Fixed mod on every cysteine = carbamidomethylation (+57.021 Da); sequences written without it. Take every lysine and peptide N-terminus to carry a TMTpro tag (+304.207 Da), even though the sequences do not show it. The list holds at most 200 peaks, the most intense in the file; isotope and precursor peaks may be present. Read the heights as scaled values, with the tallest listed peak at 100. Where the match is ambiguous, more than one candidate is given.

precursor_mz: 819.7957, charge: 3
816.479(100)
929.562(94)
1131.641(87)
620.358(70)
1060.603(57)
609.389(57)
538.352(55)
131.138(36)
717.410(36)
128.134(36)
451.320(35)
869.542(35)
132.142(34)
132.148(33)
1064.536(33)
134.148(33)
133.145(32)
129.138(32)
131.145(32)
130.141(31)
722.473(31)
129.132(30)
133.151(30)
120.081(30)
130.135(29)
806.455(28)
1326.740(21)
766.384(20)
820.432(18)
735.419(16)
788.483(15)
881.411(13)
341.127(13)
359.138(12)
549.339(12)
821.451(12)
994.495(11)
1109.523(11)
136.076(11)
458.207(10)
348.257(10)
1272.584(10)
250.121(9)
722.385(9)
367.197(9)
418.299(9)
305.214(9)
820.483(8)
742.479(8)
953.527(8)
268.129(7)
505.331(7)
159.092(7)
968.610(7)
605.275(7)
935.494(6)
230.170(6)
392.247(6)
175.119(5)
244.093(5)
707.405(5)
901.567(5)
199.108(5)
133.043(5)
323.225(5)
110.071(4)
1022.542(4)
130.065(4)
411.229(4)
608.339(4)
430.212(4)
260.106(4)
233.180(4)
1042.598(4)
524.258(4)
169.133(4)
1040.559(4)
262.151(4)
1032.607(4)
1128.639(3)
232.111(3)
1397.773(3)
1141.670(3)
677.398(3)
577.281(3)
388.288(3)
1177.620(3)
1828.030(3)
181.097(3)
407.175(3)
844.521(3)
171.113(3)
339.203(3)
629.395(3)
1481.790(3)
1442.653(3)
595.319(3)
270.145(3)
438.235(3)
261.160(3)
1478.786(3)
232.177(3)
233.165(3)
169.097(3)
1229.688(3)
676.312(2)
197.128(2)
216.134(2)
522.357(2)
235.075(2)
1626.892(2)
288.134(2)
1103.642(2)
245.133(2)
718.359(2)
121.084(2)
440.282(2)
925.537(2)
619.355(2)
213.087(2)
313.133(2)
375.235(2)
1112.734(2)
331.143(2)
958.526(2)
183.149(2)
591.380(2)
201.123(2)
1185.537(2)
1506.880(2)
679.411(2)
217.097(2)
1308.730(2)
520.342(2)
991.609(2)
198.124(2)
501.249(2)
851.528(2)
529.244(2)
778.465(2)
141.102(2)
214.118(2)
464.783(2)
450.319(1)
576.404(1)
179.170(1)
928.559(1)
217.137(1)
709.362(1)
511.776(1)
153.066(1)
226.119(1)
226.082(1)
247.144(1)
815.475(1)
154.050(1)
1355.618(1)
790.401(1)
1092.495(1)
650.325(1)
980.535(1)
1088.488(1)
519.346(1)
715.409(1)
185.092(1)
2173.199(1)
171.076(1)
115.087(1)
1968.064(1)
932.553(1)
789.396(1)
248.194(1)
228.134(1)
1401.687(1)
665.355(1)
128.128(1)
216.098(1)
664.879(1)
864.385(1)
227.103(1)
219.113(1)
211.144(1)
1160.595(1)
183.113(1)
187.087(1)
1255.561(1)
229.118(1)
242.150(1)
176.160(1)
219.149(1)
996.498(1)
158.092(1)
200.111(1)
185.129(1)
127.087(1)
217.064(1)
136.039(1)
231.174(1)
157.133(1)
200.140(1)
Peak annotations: y1 (451.320), y2 (538.352), y3 (609.389), y4 (722.473), y5 (869.542), y6 (968.610), y7 (1128.639), y8 (1229.688), y9 (1326.740), y10 (1397.773), y12++ (821.451), b1 (392.247), b2 (505.331), b3 (620.358), b4 (717.410), b5 (816.479), b6 (929.562), b7 (1060.603), b8 (1131.641), y2-H2O (520.342), y3-H2O (591.380), y5-H2O (851.528), y9-H2O (1308.730), b7-H2O (1042.598), a5 (788.483), a6 (901.567), a7 (1032.607), a8 (1103.642), int(AP-CO) (141.102), int(LA-CO) (157.133), int(AP) (169.097), int(PV-CO) (169.133), int(PT-CO) (171.113), int(PT-H2O) (181.097), int(DP-CO) (185.092), int(LA) (185.129), int(PV) (197.128), int(PT) (199.108), int(ID-CO) (201.123), int(DP) (213.087), int(LM-CO) (217.137), int(VF-CO) (219.149), int(ID) (229.118), int(CV-CO) (232.111), int(FL-CO) (233.165), int(LM) (245.133), int(VF) (247.144), int(CV) (260.106), int(FL) (261.160), int(APT) (270.145), int(PTC-H2O) (341.127), int(PTC) (359.138), int(CVF) (407.175), int(PTCV) (458.207), int(PTCVF) (605.275), int(PTCVFL) (718.359), F immonium (120.081), C(cam) immonium (133.043), intact tag (305.214), reporter (128.128), reporter (128.134), reporter (129.132), reporter (129.138), reporter (130.135), reporter (130.141), reporter (131.138), reporter (131.145), reporter (132.142), reporter (132.148), reporter (133.145), reporter (133.151), reporter (134.148), F immonium isotope (121.084), int(PT) isotope (200.111)
Likeliest peptide: SIDPVLMAPTCVFLASK (prob. 0.99)
Chemical formula: C99[13C]14H187N21[15N]4O30S2 | Theoretical neutral mass: 2456.3668 Da | Precursor error: -0.6 ppm | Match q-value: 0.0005 | Protein match: Cyclin-C (Ccnc, P39947) | Protein's organism: Rattus norvegicus | Precursor neutral mass: 2456.365 Da | Residues whose order the peaks leave open: none

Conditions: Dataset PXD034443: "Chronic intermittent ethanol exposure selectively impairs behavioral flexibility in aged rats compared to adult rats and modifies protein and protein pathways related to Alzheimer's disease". Sample from Rattus norvegicus. Sample details: material: hippocampus; time: aged (70 weeks old at start); tmt mix: ethanol gavage and water gavage rats; fraction: 5. The enzyme used for digestion was trypsin. Spectra from Q Exactive HF.